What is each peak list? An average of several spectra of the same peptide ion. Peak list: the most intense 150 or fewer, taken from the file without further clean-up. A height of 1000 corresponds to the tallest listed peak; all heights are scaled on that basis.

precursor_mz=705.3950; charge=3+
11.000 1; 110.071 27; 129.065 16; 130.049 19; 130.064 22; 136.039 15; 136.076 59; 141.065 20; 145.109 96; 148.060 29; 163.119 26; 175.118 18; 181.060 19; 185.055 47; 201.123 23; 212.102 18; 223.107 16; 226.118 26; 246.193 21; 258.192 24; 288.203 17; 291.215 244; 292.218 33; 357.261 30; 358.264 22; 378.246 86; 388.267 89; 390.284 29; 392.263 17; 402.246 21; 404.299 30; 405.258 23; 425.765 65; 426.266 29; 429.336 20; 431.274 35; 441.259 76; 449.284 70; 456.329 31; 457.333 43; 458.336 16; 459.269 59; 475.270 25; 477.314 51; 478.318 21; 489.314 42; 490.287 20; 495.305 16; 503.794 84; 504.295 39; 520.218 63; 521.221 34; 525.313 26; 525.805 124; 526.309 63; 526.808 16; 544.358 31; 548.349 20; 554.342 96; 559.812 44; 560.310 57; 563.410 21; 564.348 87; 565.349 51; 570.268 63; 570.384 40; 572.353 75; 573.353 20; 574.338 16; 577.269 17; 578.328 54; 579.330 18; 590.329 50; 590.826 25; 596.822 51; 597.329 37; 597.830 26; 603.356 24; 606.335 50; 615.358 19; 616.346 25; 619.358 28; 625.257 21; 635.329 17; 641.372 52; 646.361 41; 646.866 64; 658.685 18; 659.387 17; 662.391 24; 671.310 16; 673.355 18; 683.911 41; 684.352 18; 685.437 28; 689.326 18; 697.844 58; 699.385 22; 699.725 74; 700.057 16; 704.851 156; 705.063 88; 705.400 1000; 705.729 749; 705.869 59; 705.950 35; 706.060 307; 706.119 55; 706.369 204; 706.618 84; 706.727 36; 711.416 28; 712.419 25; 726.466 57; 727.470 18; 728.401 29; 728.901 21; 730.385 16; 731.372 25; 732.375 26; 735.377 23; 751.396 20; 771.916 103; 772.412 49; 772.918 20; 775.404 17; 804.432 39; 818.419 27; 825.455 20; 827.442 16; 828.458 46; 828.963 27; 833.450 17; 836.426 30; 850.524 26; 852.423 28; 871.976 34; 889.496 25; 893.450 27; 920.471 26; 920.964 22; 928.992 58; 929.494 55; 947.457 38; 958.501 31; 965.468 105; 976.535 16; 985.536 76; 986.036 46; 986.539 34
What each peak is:
291.215,y1 +K[+144.1021]
378.246,y2 +S
449.284,y3 +A
578.328,y4 +E
850.524,y5 +K[+144.1021]
425.765,y5²⁺
490.287,y6²⁺ +E
525.805,y7²⁺ +A
590.329,y8²⁺ +E
646.866,y9²⁺ +L
728.401,y10²⁺ +Y
771.916,y11²⁺ +S
828.458,y12²⁺ +I
871.976,y13²⁺ +S
928.992,y14²⁺ +N
258.192,b1 +[+144.1021]-L
459.269,b3 +NS
572.353,b4 +I
659.387,b5 +S
833.450,b12²⁺
560.310,y4-H2O
441.259,b3-H2O
554.342,b4-H2O
641.372,b5-H2O
804.432,b6-H2O
431.274,a3
544.358,a4
699.385,precursor-H2O³⁺
699.725,precursor-NH3³⁺
705.400,precursor³⁺
201.123,int. SI
402.246,int. EK[+144.1021]
136.076,imm. Y
145.109,whole tag
292.218,y1+i
426.266,y5²⁺+i
526.309,y7²⁺+i
526.808,y7²⁺+2i
573.353,b4+i
579.330,y4+i
590.826,y8²⁺+i
700.057,precursor-NH3³⁺+i
705.729,precursor³⁺+i
706.060,precursor³⁺+2i
728.901,y10²⁺+i
772.412,y11²⁺+i
772.918,y11²⁺+2i
828.963,y12²⁺+i
929.494,y14²⁺+i
Rank 1: [+144.1021]-LNSISYLEAEK[+144.1021]EASK[+144.1021] - 0.99
Mods: an iTRAQ 4-plex tag on the N-terminus, an iTRAQ 4-plex tag on K11 and an iTRAQ 4-plex tag on K15; Elemental formula: C85[13C]9H156N21[15N]3O30; Explained intensity: 55%

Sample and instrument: Species: Plasmodium falciparum. Fragment ions were generated by HCD.